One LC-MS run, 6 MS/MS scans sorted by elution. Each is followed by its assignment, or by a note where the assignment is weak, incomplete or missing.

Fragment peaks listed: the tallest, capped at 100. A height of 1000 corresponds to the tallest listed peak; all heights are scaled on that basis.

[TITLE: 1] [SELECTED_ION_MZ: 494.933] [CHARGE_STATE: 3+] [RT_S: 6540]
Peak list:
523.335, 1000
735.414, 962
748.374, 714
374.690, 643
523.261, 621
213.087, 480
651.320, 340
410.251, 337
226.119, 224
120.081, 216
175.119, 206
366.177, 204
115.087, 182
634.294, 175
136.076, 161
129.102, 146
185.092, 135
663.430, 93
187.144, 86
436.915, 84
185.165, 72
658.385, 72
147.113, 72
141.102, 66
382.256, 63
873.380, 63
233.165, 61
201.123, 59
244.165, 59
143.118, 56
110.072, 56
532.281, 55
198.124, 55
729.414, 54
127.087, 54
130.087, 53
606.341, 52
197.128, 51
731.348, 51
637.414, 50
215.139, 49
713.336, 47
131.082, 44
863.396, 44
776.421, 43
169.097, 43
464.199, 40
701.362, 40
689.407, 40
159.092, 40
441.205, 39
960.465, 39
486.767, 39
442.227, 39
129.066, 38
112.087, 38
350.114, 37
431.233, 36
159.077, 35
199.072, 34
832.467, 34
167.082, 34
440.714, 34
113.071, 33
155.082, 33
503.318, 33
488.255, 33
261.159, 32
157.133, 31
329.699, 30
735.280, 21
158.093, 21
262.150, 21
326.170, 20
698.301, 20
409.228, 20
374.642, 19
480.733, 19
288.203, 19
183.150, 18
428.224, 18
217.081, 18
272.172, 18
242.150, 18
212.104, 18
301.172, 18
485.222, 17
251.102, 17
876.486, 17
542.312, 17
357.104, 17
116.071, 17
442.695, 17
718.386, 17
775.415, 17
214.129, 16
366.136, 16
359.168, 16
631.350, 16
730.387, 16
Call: [Carbamidomethyl]-RPVLPDPQFNSR
ID confidence: good, 85%
Mods: carbamidomethylation on the N-terminus
Assigned peaks:
112.087  imm R-NH3
120.081  imm F
158.093  y1-NH3
175.119  y1
185.092  internal PD-CO
197.128  internal PV
198.124  internal PQ-CO
213.087  internal PD
214.129  b1
226.119  internal PQ
262.150  y2
326.170  internal LPD
359.168  y3-NH3
366.177  y6-NH3(2+)
374.690  y6(2+)
382.256  a3
410.251  b3
480.733  y8(2+)
523.261  y4
523.335  b4
634.294  y5-NH3
651.320  y5
718.386  b6-NH3
731.348  y6-NH3
735.414  b6
748.374  y6
832.467  b7
863.396  y7

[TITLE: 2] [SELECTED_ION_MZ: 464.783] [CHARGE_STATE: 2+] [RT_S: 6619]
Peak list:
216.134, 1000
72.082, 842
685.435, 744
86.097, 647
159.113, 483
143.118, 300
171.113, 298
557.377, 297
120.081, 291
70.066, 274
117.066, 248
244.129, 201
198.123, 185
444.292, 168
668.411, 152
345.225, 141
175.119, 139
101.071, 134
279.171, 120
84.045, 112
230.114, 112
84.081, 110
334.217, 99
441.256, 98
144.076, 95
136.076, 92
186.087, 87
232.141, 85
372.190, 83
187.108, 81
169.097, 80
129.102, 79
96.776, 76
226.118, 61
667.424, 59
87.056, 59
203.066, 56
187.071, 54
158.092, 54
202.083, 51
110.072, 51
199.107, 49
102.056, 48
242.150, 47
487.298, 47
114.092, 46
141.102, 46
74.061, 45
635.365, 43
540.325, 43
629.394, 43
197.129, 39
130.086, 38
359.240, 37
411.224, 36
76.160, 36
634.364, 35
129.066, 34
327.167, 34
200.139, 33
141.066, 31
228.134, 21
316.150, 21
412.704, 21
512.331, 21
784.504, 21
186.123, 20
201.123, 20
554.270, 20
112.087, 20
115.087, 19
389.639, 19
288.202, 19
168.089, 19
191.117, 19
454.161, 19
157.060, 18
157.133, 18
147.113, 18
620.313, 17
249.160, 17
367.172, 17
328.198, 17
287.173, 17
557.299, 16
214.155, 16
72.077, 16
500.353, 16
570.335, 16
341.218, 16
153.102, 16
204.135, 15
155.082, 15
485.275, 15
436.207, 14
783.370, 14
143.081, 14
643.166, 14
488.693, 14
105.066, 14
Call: [Carbamidomethyl]-SVQLVLGR
ID confidence: good, 85%
Mods: carbamidomethylation on the N-terminus
Assigned peaks:
72.082  imm V
84.045  imm Q-NH3
86.097  imm L/I
101.071  imm Q
112.087  imm R-NH3
117.066  a1
143.118  internal LG-CO
158.092  y1-NH3
171.113  internal LG
175.119  y1
200.139  internal VQ-CO
214.155  internal QL-CO
216.134  a2
226.118  b2-H2O
228.134  internal VQ
232.141  y2
242.150  internal QL
244.129  b2
328.198  y3-NH3
341.218  internal VQL
345.225  y3
372.190  b3
444.292  y4
485.275  b4
557.377  y5
668.411  y6-NH3
685.435  y6
784.504  y7

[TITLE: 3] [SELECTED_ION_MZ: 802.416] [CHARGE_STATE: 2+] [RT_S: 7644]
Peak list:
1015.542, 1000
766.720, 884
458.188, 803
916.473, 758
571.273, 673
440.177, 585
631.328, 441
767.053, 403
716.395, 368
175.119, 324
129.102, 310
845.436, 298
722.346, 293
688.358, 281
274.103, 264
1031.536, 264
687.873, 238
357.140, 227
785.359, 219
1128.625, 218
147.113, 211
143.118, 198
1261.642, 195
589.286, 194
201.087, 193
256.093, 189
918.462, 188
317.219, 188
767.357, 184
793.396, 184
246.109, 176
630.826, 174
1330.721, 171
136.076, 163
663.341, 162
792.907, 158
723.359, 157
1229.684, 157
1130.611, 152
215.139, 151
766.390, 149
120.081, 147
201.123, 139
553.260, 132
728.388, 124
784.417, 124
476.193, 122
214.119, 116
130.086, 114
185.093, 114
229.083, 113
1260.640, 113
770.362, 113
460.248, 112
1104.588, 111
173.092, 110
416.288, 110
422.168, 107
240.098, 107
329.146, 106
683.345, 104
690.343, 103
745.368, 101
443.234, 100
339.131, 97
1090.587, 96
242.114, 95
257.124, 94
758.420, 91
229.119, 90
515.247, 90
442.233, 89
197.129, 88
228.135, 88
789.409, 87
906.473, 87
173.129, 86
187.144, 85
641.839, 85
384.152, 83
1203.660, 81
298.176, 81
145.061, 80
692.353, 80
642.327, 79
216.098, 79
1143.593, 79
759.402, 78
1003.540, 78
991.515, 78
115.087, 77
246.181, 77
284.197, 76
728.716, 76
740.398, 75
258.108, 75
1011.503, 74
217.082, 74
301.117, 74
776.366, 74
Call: [Carbamidomethyl]-DTTTIVAEGNEVAVK
ID confidence: fair, 65%
Alternative assignments: D[Carbamidomethyl]TTTIVAEGNEVAVK, speculative, 5%
Localization is not certain.
Assigned peaks (best match):
129.102  y1-H2O
130.086  y1-NH3
145.061  a1
147.113  y1
240.098  internal AEG-H2O
246.109  a2
246.181  y2
256.093  b2-H2O
258.108  internal AEG
274.103  b2
284.197  internal IVA
301.117  internal EGN
317.219  y3
357.140  b3-H2O
416.288  y4
458.188  b4-H2O
476.193  b4
571.273  b5-H2O
589.286  b5
688.358  b6
716.395  y7
845.436  y8
916.473  y9
1015.542  y10
1128.625  y11
1229.684  y12
1330.721  y13

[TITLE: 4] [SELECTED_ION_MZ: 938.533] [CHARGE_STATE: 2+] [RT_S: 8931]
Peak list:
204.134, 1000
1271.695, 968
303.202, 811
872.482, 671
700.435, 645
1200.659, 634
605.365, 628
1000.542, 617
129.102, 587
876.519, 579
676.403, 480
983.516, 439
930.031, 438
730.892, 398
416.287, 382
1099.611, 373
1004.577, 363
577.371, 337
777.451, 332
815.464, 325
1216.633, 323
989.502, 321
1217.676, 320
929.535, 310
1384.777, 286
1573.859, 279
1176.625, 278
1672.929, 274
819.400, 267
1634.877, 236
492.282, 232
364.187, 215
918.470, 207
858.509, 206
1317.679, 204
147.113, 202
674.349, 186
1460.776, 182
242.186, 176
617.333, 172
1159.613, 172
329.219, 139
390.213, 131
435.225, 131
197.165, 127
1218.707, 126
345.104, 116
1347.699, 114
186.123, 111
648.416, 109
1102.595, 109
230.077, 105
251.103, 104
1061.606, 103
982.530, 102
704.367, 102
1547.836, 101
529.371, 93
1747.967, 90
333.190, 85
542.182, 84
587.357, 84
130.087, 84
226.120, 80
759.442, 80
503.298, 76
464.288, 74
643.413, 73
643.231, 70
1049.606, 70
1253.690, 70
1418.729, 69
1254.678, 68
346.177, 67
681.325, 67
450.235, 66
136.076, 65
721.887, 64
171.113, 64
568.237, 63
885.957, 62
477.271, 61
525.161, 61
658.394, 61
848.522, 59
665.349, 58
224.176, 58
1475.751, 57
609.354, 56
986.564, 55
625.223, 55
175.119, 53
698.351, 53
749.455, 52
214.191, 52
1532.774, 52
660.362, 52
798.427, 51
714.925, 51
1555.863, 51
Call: KLSYVATVQGN[Deamidated]GNLLIGK
ID confidence: speculative, 35%
Alternative assignments: KLSYVATVQ[Deamidated]GNGNLLIGK, speculative, 20%; KLSYVATVQGNGN[Deamidated]LLIGK, speculative, 5%
Localization is not certain.
Assigned peaks (best match):
129.102  y1-H2O
130.087  y1-NH3
136.076  imm Y
147.113  y1
186.123  y2-H2O
204.134  y2
214.191  a2
224.176  b2-H2O
242.186  b2
329.219  b3
464.288  a4
492.282  b4
1384.777  y14
1547.836  y15
1634.877  y16
1672.929  b16
1747.967  y17

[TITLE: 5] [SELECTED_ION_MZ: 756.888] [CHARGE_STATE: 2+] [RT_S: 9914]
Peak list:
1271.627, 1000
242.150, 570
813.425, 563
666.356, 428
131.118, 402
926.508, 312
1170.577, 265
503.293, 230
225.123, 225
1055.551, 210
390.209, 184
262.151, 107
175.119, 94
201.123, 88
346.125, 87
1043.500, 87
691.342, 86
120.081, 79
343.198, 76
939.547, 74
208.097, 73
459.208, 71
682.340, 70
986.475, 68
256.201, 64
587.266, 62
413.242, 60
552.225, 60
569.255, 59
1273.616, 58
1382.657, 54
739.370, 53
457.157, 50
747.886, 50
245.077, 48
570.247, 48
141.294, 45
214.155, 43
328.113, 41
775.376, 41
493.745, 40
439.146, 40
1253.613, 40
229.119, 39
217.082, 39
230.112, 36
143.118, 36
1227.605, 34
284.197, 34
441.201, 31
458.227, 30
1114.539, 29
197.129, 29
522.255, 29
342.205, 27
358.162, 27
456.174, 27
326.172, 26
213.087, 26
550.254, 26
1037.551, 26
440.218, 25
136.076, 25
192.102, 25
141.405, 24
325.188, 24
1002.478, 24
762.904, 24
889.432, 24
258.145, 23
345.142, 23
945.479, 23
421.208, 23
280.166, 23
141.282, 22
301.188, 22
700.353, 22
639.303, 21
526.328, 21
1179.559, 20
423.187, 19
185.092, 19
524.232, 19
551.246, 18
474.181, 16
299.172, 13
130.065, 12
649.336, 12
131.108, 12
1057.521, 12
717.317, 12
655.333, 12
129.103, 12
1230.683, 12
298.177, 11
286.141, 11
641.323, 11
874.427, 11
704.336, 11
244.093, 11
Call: ISE[Methyl]DQLFYLQSR
ID confidence: fair, 80%
Alternative assignments: ISED[Methyl]QLFYLQSR, speculative, 10%
Localization is not certain.
Assigned peaks (best match):
120.081  imm F
136.076  imm Y
175.119  y1
201.123  b2
262.151  y2
326.172  b3-H2O
328.113  internal SE[Methyl]D-H2O
346.125  internal SE[Methyl]D
390.209  y3
441.201  b4-H2O
459.208  b4
474.181  internal SE[Methyl]DQ
503.293  y4
569.255  b5-H2O
587.266  b5
649.336  y5-NH3
666.356  y5
682.340  b6-H2O
691.342  y11-H2O(2+)
700.353  b6
747.886  p-H2O(2+)
813.425  y6
926.508  y7
1382.657  y11-NH3

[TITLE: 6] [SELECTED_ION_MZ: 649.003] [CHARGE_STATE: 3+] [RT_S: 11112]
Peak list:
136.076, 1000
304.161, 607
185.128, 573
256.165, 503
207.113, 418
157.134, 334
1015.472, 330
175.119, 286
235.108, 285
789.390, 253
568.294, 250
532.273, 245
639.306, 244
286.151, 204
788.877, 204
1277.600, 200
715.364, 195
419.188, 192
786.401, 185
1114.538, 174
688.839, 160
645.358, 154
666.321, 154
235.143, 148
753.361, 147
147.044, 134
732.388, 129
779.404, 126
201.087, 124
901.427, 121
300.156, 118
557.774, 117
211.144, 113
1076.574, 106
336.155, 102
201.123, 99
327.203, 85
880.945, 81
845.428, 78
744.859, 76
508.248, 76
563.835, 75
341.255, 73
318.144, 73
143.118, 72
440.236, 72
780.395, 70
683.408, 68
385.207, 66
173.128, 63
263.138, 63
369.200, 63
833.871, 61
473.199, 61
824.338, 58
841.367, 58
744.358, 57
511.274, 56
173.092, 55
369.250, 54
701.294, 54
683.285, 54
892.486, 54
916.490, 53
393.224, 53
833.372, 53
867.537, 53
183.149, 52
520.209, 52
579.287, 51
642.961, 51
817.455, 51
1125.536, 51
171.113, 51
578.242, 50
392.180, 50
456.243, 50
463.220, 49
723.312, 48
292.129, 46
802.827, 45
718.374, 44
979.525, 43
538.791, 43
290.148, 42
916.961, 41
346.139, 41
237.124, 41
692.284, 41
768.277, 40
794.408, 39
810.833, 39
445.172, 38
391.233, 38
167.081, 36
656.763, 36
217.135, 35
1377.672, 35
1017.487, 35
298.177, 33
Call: LAALAEVYVNDAFGAAH[Carbamidomethyl]R
ID confidence: good, 90%
Mods: carbamidomethylation on H17
Assigned peaks:
136.076  imm Y
157.134  a2
173.092  internal AE-CO
175.119  y1
185.128  b2
201.087  internal AE
235.143  internal VY-CO
256.165  b3
263.138  internal VY
300.156  internal AEV
327.203  internal AALA
341.255  a4
369.200  y2
369.250  b4
385.207  internal ALAE
392.180  internal EVY
440.236  y3
463.220  internal AEVY
511.274  y4
557.774  y10(2+)
568.294  y5
639.306  y11(2+)
688.839  y12(2+)
715.364  y6
744.358  y13-H2O(2+)
744.859  y13-H2O(2+) 13C
753.361  y13(2+)
786.401  y7
788.877  y14(2+)
845.428  y15(2+)
880.945  y16(2+)
901.427  y8
1015.472  y9
1114.538  y10
1277.600  y11

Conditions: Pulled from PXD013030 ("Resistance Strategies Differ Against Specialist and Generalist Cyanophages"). Conditions of this sample: organism: Synechococcus; treatment: cyanophage infection. The protein sample was treated with trypsin for digestion. The peptide ions were fragmented by HCD; the mass spectrometer was Q Exactive.